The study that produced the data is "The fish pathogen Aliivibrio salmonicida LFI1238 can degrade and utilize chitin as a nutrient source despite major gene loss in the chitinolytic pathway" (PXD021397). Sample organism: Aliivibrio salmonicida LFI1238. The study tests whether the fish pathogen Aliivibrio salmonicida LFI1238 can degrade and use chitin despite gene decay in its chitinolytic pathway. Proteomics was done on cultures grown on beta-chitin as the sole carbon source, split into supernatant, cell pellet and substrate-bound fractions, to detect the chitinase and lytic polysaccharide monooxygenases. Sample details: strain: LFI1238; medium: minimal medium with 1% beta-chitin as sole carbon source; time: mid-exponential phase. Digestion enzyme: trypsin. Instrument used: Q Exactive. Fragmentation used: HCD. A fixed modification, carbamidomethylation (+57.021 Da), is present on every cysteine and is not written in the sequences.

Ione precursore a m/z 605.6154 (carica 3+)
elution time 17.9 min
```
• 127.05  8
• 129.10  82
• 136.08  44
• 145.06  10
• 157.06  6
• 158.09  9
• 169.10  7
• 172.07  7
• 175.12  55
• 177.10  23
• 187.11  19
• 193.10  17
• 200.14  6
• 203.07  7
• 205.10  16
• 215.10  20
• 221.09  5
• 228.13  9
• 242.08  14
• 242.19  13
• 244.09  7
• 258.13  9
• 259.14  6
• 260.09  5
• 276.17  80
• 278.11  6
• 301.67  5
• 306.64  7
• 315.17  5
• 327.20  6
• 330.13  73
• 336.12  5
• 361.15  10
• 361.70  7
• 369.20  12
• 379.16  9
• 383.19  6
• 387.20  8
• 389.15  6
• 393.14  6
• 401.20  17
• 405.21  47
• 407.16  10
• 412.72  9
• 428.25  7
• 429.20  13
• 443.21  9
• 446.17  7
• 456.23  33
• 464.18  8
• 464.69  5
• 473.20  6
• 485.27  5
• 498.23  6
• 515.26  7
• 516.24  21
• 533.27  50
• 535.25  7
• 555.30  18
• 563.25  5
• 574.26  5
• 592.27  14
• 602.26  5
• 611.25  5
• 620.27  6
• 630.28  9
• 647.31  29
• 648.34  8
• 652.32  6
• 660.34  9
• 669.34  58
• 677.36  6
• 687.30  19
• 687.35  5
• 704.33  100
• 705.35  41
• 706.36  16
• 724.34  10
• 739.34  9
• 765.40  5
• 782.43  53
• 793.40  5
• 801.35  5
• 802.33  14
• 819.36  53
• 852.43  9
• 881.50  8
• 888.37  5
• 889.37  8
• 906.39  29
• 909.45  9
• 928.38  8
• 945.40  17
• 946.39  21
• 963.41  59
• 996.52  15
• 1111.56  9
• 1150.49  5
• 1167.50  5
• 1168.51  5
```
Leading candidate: IKADGYGFGSDGNQETR, 98%
PTMs: none | Formula: C76H115N23O29 | Calculated mass: 1813.8231 Da | Precursor mass error: +0.7 ppm | Protein: Extracellular protein (VSAL_II0252, B6EQM9) | Position in protein: 106-122 | Species: Aliivibrio salmonicida | Neutral mass: 1813.824 Da | Order taken from the database: I1-K2, A3-D4, G7-F8
Explained peaks:
127.05  int(GS-H2O)
136.08  imm. Y
145.06  int(GS)
158.09  y1-NH3
172.07  int(GN)
175.12  y1
177.10  int(GF-CO)
193.10  int(GY-CO)
200.14  int(KA)
203.07  int(SD)
205.10  int(GF)
221.09  int(GY)
242.08  int(GSD-H2O)
242.19  b2
244.09  int(ADG)
258.13  y4-H2O 2+
259.14  y2-NH3
260.09  int(GSD)
276.17  y2
278.11  int(GYG)
315.17  int(KAD)
336.12  int(DGY)
387.20  y3-H2O
393.14  int(DGYG)
405.21  y3
407.16  int(ADGY)
428.25  b4
473.20  y9-H2O 2+
485.27  b5
515.26  y4-H2O
516.24  y4-NH3
533.27  y4
630.28  y5-NH3
647.31  y5
648.34  b6
687.30  y6-NH3
687.35  b7-H2O
704.33  y6
801.35  y7-H2O
802.33  y7-NH3
819.36  y7
852.43  b8
888.37  y8-H2O
889.37  y8-NH3
906.39  y8
909.45  b9
945.40  y9-H2O
946.39  y9-NH3
963.41  y9
1167.50  y11
1168.51  y11 iso1
Probably co-isolated: VDDVLNVSGHR, 2+, precursor 605.81. Ions: b2 215.10, b3 330.13, y3 369.20, b4 429.20, y4 456.23, y5 555.30, y6 669.34, y7 782.43, y8 881.50, y9 996.52